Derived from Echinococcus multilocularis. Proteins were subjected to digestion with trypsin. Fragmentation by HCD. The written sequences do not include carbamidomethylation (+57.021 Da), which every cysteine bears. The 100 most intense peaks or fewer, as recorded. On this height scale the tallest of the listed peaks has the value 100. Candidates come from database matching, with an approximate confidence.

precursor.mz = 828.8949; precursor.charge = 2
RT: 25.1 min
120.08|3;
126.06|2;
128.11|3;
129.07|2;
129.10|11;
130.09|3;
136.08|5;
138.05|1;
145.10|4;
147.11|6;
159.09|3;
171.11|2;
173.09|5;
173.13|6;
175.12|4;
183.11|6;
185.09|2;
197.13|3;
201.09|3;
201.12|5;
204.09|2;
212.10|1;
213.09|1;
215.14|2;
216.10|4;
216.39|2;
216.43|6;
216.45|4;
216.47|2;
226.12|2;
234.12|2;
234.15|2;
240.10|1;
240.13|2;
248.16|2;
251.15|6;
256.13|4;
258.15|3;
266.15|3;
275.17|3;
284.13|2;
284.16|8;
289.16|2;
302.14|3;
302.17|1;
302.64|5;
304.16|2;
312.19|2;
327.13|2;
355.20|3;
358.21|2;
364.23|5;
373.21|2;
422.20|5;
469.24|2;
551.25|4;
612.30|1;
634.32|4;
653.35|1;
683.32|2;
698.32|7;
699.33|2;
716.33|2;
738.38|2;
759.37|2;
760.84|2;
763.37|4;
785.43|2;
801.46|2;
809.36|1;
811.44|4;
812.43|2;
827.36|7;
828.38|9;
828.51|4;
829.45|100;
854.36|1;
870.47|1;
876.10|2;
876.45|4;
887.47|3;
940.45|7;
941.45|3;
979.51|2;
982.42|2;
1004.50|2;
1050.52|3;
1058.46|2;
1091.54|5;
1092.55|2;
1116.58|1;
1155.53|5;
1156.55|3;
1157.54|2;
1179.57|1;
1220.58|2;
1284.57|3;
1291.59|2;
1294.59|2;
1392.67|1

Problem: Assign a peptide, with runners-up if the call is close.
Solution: VTTAESQLEFEM(+15.99)QK [99%]

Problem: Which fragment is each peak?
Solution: 129.10 is y1-H2O, 284.16 is b3-H2O, 940.45 is y7, 698.32 is y5, 173.13 is a2, 183.11 is b2-H2O, 147.11 is y1, 1091.54 is y9-CH4SO, 1155.53 is y9, 201.12 is b2, 422.20 is y3, 763.37 is y6-CH4SO, 551.25 is y4, 876.45 is y7-CH4SO, 634.32 is y5-CH4SO, 1284.57 is y10, 258.15 is y2-NH3, 302.14 is internal TAE, 355.20 is b4-H2O, 120.08 is F immonium, 941.45 is y7 isotope, 130.09 is y1-NH3, 275.17 is y2, 699.33 is y5 isotope, 358.21 is y3-CH4SO, 1092.55 is y9-CH4SO isotope, 1004.50 is y8-CH4SO, 373.21 is b4, 1220.58 is y10-CH4SO, 809.36 is y6-H2O, 302.17 is b3

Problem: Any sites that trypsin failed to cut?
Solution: Missed sites: 0.

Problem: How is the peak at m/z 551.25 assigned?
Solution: For m/z 551.25, the assignment is y4: the last 4 residues (EMQK), charge 1+.

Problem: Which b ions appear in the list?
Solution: b2, b3 and b4.